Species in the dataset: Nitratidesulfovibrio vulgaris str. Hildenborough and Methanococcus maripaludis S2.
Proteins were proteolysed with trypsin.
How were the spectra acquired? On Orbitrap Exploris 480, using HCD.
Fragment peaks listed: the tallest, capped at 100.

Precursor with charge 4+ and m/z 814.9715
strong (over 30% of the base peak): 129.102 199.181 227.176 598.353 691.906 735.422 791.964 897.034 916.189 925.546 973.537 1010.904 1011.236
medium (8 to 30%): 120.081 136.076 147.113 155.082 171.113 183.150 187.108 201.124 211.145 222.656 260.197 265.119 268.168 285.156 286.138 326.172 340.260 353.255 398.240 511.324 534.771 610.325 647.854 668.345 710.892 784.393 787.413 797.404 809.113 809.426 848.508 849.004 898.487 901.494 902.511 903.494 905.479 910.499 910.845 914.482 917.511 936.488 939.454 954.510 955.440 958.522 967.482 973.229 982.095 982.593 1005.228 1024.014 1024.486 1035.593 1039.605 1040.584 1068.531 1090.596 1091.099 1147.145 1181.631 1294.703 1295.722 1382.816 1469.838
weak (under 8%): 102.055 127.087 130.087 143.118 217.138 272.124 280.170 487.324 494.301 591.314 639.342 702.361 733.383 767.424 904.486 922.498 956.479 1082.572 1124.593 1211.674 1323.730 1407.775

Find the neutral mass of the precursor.
A neutral mass of 3255.857 Da follows from (m/z − 1.00728) × 4.

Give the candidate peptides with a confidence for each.
LILGNPLDKNTDIGPLISPESALRIENLIK
Confidence: high, 99%

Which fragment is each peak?
147.113 y1 +K, 260.197 y2 +I, 487.324 y4 +NL, 1382.816 y12, 691.906 y12 2+, 1469.838 y13 +S, 735.422 y13 2+, 791.964 y14 2+ +I, 848.508 y15 2+ +L, 897.034 y16 2+ +P, 598.353 y16 3+, 925.546 y17 2+ +G, 982.095 y18 2+ +I, 1039.605 y19 2+ +D, 1147.145 y21 2+ +NT, 916.189 y25 3+, 1010.904 y28 3+ +LGN, 227.176 b2 +LI, 340.260 b3 +L, 511.324 b5 +GN, 1294.703 b12, 647.854 b12 2+, 1407.775 b13 +I, 129.102 y1-H2O, 130.087 y1-NH3, 494.301 b5-NH3, 639.342 b12-NH3 2+, 199.181 a2, 127.087 internal-GP-CO, 143.118 internal-LG-CO, 155.082 internal-GP, 171.113 internal-LG, 183.150 internal-PL-CO, 201.124 internal-IS, 211.145 internal-PL, 268.168 internal-IGP, 285.156 internal-LGN, 326.172 internal-PLD, 398.240 internal-ILGN, 102.055 imm E, 849.004 y15 2+ M+1, 982.593 y18 2+ M+1, 1011.236 y28 3+ M+1

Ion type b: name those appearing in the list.
b2, b3, b5, b12 and b13.